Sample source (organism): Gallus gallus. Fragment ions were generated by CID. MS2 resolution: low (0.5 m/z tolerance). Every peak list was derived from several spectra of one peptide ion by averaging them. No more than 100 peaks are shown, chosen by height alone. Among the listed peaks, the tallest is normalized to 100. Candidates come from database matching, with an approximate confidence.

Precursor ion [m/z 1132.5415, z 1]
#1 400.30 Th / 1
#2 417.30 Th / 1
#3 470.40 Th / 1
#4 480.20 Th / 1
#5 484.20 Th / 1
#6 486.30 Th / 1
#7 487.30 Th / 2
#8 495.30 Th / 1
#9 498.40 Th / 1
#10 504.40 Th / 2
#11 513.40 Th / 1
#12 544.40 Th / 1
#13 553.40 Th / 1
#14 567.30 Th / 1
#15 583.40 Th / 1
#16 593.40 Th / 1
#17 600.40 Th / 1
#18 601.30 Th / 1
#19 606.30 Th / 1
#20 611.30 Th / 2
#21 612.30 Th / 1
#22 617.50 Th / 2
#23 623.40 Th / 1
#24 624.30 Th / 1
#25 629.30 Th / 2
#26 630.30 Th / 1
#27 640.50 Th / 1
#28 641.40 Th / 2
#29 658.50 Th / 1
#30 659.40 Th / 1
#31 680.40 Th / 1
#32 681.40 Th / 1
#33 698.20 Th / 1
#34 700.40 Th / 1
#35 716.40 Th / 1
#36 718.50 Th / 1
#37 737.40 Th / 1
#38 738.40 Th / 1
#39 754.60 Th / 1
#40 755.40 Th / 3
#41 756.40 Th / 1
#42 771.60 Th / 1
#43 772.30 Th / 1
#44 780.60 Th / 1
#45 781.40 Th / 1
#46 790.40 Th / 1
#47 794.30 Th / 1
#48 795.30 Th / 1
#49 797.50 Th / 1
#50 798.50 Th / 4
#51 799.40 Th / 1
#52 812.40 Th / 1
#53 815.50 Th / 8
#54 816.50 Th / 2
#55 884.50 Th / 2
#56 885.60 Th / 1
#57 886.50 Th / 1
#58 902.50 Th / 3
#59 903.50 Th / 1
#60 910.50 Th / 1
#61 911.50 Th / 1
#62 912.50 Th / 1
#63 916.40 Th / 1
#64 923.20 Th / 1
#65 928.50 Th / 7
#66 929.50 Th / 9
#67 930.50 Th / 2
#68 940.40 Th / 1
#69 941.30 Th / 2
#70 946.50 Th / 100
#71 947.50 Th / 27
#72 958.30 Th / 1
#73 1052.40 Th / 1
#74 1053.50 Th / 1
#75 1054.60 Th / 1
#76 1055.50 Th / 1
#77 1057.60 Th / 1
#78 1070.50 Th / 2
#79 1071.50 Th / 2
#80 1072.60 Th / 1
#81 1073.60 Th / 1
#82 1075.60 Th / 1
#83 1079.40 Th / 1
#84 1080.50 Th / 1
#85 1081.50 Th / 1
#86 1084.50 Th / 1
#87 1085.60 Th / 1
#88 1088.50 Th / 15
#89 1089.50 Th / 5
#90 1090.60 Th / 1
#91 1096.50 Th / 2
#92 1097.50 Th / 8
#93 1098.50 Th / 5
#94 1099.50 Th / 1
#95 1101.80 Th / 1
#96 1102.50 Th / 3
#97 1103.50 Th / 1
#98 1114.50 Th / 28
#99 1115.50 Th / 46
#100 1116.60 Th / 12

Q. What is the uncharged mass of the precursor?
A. Using (m/z − 1.00728) × 1, the mass is 1131.534 Da.

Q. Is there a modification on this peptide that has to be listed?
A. No modification to report.

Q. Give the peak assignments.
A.
| m/z | ion |
|---|---|
| 815.50 | y7 |
| 946.50 | y8 |
| 929.50 | y8-NH3 |
| 1114.50 | precursor-H2O |
| 1115.50 | precursor-NH3 |
| 816.50 | y7 13C |
| 930.50 | y8-NH3 13C |
| 947.50 | y8 13C |

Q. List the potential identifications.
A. GEMPTISNQR, firm, 99%

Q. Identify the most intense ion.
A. m/z 946.50: y8, the last 8 residues (MPTISNQR), charge 1+.